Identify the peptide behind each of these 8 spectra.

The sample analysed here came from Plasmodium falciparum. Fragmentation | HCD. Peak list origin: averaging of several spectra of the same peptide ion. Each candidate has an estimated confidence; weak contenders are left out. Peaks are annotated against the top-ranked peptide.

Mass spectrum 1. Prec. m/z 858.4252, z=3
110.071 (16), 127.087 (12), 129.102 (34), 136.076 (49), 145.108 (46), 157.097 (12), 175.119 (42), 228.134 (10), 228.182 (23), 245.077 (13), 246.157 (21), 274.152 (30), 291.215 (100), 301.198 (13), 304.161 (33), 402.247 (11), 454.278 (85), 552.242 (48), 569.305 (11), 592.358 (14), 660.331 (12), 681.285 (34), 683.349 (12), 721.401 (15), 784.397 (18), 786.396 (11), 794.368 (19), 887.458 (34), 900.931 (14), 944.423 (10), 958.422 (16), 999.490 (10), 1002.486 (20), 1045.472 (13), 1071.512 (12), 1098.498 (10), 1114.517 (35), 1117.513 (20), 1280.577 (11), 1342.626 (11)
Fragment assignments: 136.076 imm(Y); 145.108 tag ion; 175.119 y1+; 228.134 int LN; 245.077 int DE; 246.157 a1+; 274.152 b1+; 304.161 y2+; 552.242 b3+; 660.331 y5+; 681.285 b4+; 786.396 b10++; 794.368 b5+; 887.458 y7+; 900.931 b12++; 1002.486 y8+; 1117.513 y9+; 1280.577 y10+
Best match: [+144.1021]-EYDELLNK[+144.1021]YDDNIINEER (prob. 0.99)

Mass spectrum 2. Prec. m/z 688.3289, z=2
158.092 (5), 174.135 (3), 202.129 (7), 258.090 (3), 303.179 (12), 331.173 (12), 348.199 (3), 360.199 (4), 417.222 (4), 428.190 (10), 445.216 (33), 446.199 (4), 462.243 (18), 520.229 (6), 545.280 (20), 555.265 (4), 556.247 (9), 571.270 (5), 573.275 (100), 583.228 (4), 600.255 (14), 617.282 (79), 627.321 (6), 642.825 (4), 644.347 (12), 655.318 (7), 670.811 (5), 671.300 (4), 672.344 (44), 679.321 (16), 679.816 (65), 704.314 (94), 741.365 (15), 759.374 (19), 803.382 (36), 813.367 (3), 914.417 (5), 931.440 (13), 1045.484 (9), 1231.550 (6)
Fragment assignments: 158.092 y1-NH3+; 174.135 a1+; 202.129 b1+; 258.090 int PC[+57.0215]; 303.179 a2+; 331.173 b2+; 360.199 y3+; 417.222 a3+; 428.190 b3-NH3+; 445.216 b3+; 520.229 y4+; 545.280 a4+; 555.265 b4-H2O+; 556.247 b4-NH3+; 573.275 b4+; 600.255 y5-NH3+; 617.282 y5+; 644.347 a5+; 655.318 b5-NH3+; 672.344 b5+; 679.321 precursor-H2O++; 679.816 precursor-NH3++; 704.314 y6+; 741.365 b6-H2O+; 759.374 b6+; 803.382 y7+; 914.417 y8-NH3+; 931.440 y8+; 1045.484 y9+
Best match: [+144.1021]-GENQVSPC[+57.0215]QGR (prob. 0.99)

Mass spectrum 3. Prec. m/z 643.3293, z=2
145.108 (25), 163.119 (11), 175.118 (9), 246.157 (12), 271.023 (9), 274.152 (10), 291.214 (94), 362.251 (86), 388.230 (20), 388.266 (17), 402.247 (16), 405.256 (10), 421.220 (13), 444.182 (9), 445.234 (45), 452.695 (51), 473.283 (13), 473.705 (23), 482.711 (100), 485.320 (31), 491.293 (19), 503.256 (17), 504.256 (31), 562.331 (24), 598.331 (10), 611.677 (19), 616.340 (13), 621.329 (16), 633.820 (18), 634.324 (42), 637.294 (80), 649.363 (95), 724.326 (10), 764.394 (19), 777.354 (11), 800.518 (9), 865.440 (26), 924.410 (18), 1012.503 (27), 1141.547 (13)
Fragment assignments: 145.108 tag ion; 246.157 a1+; 274.152 b1+; 291.214 y1+; 362.251 y2+; 421.220 b2+; 473.283 y3-H2O+; 491.293 y3+; 504.256 b3-H2O+; 562.331 y4+; 634.324 precursor-H2O++; 637.294 b4+; 649.363 y5+; 724.326 b5+; 764.394 y6+; 777.354 b6-H2O+; 865.440 y7+; 924.410 b7+; 1012.503 y8+
Best match: [+144.1021]-EFTDSAEAK[+144.1021] (prob. 0.99)

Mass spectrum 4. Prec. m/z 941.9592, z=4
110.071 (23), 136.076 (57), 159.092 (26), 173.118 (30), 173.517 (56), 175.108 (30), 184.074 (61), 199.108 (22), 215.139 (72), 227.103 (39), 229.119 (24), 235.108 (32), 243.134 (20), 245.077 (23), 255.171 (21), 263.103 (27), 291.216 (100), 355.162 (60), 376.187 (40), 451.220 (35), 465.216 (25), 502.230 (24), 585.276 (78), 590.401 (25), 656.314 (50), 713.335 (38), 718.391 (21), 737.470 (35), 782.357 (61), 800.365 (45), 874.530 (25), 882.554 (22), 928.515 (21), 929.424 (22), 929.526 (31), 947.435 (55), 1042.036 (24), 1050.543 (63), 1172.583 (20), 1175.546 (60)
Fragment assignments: 110.071 imm(H); 136.076 imm(Y); 159.092 imm(W); 199.108 int EP-CO; 227.103 int EP; 229.119 int LD; 235.108 int SF; 245.077 int DE; 263.103 int DF; 291.216 y1+; 355.162 int PEQ; 376.187 int FLD; 502.230 int PEQF; 585.276 b5+; 590.401 y4+; 656.314 b6+; 713.335 b7+; 718.391 y10++; 737.470 y5+; 782.357 b8-H2O+; 800.365 b8+; 874.530 y6+; 929.424 b9-H2O+; 947.435 b9+; 1042.036 y15-NH3++; 1050.543 y15++; 1172.583 y17++; 1175.546 b11+
Best match: [+144.1021]-GNGPDAGSFLDFVDEPEQFYWFVEHFLSVK[+144.1021] (prob. 0.90)

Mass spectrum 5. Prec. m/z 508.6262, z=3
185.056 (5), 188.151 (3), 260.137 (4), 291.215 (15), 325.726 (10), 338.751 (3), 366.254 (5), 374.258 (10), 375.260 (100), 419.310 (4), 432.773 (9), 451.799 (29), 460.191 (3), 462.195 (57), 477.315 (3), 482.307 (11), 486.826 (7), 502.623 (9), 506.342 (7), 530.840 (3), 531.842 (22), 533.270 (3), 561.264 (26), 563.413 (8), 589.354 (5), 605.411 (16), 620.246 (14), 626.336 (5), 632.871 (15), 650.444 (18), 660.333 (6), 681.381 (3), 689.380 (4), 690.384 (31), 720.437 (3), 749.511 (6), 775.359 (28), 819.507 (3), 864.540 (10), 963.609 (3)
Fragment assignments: 260.137 b1+; 291.215 y1+; 325.726 y3++; 366.254 y4-H2O++; 375.260 y4++; 432.773 y5++; 462.195 b3+; 482.307 y6++; 502.623 precursor-H2O+++; 531.842 y7++; 533.270 a4+; 561.264 b4+; 563.413 y2+; 589.354 y8++; 632.871 y9++; 650.444 y3+; 660.333 b5+; 749.511 y4+; 775.359 b6+; 864.540 y5+; 963.609 y6+
Best match: [+144.1021]-DSDVVDVSK[+144.1021]K[+144.1021] (prob. 0.99)

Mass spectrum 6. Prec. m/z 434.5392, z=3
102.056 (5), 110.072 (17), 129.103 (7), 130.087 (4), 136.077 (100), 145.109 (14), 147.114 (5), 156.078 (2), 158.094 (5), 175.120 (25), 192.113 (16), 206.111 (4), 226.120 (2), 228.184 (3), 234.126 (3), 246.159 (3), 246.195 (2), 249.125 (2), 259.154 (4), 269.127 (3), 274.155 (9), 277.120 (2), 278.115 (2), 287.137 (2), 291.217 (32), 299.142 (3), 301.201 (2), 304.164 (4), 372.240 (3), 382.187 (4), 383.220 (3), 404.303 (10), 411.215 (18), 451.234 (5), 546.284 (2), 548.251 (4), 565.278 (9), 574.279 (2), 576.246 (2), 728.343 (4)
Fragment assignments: 102.056 imm(E); 110.072 imm(H); 136.077 imm(Y); 145.109 tag ion; 158.094 y1-NH3+; 175.120 y1+; 206.111 b2++; 226.120 y3++; 246.159 a1+; 249.125 int FE-CO; 274.155 b1+; 277.120 int FE; 278.115 int YN; 287.137 y2-NH3+; 304.164 y2+; 383.220 a2+; 411.215 b2+; 451.234 y3+; 546.284 a3+; 548.251 y4-NH3+; 565.278 y4+; 574.279 b3+; 728.343 y5+
Best match: [+144.1021]-EHYYNFER (prob. 0.99)

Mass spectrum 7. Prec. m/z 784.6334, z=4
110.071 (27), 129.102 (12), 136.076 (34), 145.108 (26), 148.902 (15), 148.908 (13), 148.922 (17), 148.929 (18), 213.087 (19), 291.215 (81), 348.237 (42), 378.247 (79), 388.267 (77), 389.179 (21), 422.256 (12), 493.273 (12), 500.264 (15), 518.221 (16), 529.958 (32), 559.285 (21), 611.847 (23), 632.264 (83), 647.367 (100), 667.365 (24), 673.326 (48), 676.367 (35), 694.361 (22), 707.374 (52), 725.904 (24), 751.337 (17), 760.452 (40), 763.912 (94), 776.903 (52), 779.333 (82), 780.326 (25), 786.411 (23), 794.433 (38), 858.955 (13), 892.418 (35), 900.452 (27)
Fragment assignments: 110.071 imm(H); 136.076 imm(Y); 145.108 tag ion; 291.215 y1+; 378.247 y2+; 389.179 b2+; 493.273 y3+; 518.221 b3+; 529.958 y11+++; 611.847 y8++; 632.264 b4+; 667.365 y9-H2O++; 676.367 y9++; 725.904 y10++; 751.337 a5+; 779.333 b5+; 780.326 b5+ 13C; 794.433 y11++; 858.955 y12++; 892.418 b6+
Best match: [+144.1021]-EDENFIYSNYEHVETQVEK[+144.1021]DSK[+144.1021] (prob. 0.99)

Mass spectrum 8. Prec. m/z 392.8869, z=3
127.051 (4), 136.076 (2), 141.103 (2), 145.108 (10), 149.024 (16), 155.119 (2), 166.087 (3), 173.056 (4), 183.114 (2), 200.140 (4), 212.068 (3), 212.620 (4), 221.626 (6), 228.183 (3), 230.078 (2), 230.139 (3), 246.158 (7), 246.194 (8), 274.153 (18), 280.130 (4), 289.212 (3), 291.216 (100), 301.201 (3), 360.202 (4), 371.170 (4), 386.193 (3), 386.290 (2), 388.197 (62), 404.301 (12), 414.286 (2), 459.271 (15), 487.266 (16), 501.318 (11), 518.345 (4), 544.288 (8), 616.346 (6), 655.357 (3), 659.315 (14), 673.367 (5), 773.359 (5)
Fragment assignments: 145.108 tag ion; 173.056 int GD; 230.078 int DN; 246.158 a1+; 274.153 b1+; 291.216 y1+; 360.202 a2+; 371.170 b2-NH3+; 386.290 y2-H2O+; 388.197 b2+; 404.301 y2+; 459.271 a3+; 487.266 b3+; 501.318 y3-NH3+; 518.345 y3+; 544.288 b4+; 616.346 y4-NH3+; 659.315 b5+; 673.367 y5-NH3+; 773.359 b6+
Best match: [+144.1021]-ENVGDNIK[+144.1021] (prob. 0.99)